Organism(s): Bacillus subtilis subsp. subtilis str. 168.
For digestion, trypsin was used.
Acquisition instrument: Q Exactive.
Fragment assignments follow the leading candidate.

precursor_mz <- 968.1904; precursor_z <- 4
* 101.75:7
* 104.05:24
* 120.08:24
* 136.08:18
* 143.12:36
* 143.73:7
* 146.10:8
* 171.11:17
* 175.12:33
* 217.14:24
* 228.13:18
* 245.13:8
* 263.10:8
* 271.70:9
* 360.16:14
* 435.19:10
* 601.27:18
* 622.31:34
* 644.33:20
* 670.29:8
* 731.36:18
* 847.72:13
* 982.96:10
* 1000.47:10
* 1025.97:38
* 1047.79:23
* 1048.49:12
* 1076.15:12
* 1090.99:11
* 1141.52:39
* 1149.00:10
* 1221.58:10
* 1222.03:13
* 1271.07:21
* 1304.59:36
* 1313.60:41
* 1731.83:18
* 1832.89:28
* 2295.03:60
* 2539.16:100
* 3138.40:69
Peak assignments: 175.12 -> y1+; 622.31 -> y4+; 982.96 -> y16++; 1090.99 -> y18++; 1222.03 -> y20++; 1076.15 -> y28+++; 171.11 -> b2+; 644.33 -> b7+; 731.36 -> b8+; 1141.52 -> y9-H2O+; 1304.59 -> y10-H2O+; 1313.60 -> b14-NH3+; 143.12 -> a2+; 245.13 -> int(IM); 263.10 -> int(FD); 360.16 -> int(PFD); 104.05 -> immonium M; 120.08 -> immonium F; 136.08 -> immonium Y
Leading candidate: GLSTADVSPNGIMSPFDESMTSLN[Ammonia-loss]LYHDGIDFYHR (doubtful)